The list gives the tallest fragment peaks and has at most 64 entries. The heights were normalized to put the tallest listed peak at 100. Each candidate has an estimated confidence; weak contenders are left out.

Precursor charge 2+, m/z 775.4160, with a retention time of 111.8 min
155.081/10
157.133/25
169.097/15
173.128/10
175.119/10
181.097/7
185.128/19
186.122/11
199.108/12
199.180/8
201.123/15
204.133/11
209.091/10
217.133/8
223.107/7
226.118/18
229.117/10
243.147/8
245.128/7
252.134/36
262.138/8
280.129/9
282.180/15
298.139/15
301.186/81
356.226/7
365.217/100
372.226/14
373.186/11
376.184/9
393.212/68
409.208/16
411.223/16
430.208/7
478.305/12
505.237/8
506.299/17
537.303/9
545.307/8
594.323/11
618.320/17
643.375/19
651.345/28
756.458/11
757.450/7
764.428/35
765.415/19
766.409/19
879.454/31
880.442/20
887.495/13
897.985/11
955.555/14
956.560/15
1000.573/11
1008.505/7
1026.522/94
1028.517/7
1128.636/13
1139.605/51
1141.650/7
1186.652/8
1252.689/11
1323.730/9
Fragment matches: 157.133 = internal AL-CO, 169.097 = internal PA, 185.128 = internal AL, 186.122 = internal GK, 199.108 = a2, 201.123 = internal DL-CO, 209.091 = b2-H2O, 229.117 = internal DL, 243.147 = internal GGK, 262.138 = y2, 280.129 = b3-H2O, 282.180 = internal PAL, 298.139 = b3, 356.226 = internal LGGK, 376.184 = internal IFD, 393.212 = b4-H2O, 409.208 = y3, 411.223 = b4, 506.299 = b5-H2O, 537.303 = y4, 594.323 = y5, 651.345 = y6, 764.428 = y7, 766.409 = prec-H2O++, 879.454 = y8, 1008.505 = y9-H2O, 1026.522 = y9, 1139.605 = y10, 1252.689 = y11, 1323.730 = y12
Peptide: EPALIFDLGGKFDK
ID confidence: 99%
Chemical formula: C73H112N16O21 | Error: -0.9 ppm | Matched intensity: 52% | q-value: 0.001 | Taxon: Ruegeria pomeroyi | Specificity: one end was not made by the enzyme

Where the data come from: Organisms in this study: Alteromonas macleodii and Ruegeria pomeroyi DSS-3. Experimental condition: strain: DSS-3; material: cells; medium: acetate. The proteins had been digested by trypsin. Spectra were acquired on Orbitrap Fusion.